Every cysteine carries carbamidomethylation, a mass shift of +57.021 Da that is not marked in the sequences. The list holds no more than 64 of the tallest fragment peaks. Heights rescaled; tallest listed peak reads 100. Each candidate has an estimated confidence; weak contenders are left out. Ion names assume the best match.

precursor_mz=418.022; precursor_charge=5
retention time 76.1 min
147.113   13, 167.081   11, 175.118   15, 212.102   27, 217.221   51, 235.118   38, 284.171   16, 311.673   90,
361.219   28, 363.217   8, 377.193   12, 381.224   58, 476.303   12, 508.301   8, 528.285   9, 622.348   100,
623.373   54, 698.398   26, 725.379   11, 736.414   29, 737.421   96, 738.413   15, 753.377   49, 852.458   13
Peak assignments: b5 622.348, b5++ 311.673, y3 381.224, b6 753.377, internal PH 235.118, y6 698.398, y2 284.171, b7 852.458, y1 147.113, b6++ 377.193, y4 528.285, b4 508.301
Top hit: RHTLNMVFQNFGLFPHK
Est. probability: 0.99
Formula: C97H144N28O22S; Theoretical neutral mass: 2085.0731 Da; Intensity explained: 55%; From protein: Quaternary amine transport ATP-binding protein (IGS65_002935, A0AAX1K3U8); Species: Streptococcus mutans; Observed mass: 2085.074 Da; Order not fixed by the main ion series: R1-L4, F8-F11, G12-L13

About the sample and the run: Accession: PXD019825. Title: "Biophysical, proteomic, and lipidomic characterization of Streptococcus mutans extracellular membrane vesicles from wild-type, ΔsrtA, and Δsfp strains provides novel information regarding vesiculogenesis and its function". This one is from Streptococcus mutans serotype C. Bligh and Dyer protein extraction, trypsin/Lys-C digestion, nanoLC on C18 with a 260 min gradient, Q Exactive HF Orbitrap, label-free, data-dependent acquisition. Sample details: material: cytoplasmic membrane; medium: Terleckyj defined medium; genotype: srtA deletion. Protein cleavage by trypsin. MS instrument: Q Exactive HF.